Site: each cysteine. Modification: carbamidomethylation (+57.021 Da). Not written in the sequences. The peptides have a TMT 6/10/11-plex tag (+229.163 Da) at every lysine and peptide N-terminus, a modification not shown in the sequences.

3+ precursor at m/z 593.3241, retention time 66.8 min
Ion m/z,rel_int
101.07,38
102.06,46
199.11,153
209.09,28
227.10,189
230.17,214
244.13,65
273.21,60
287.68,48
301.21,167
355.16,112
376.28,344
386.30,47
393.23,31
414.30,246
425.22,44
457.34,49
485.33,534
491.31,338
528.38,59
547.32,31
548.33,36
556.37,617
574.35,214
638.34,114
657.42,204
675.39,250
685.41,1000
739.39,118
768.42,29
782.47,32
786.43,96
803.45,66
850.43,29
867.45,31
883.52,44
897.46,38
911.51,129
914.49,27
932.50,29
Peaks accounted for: y1 = 376.28 | y2 = 491.31 | y3 = 638.34 | y4 = 739.39 | y5 = 867.45 | b1 = 301.21 | b2 = 414.30 | b3 = 485.33 | b4 = 556.37 | b5 = 685.41 | b6 = 782.47 | b7 = 911.51 | y3-CH4SO = 574.35 | y4-CH4SO = 675.39 | y5-CH4SO = 803.45 | y5-NH3 = 850.43 | y5-H2O²⁺ = 425.22 | y6-CH4SO = 932.50 | a1 = 273.21 | a2 = 386.30 | a3 = 457.34 | a4 = 528.38 | a5 = 657.42 | a7 = 883.52 | EP-CO internal = 199.11 | EP-H2O internal = 209.09 | EP internal = 227.10 | PEQ internal = 355.16 | imm(Q) = 101.07 | imm(E) = 102.06 | tag ion = 230.17
Best candidate: ALAAEPEQTM[+15.9949]DK (confidence 99%)
Theoretical neutral mass: 1776.9333 Da; Precursor error: +9.6 ppm; Explained intensity: 93%; Cleavages seen: 11 of 11; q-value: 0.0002; Taxon: Desulfitobacterium hafniense; Neutral mass: 1776.950 Da; Residues the ladder does not order: none

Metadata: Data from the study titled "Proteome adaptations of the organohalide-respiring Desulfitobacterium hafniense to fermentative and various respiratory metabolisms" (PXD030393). Origin (species): Desulfitobacterium hafniense DCB-2. The sample: strain: DCB-2; material: cells; extract: OFF-Gel peptide fraction; fraction: 01. The protein sample was treated with trypsin for digestion. Fragmentation: HCD; instrument: Orbitrap Fusion Lumos.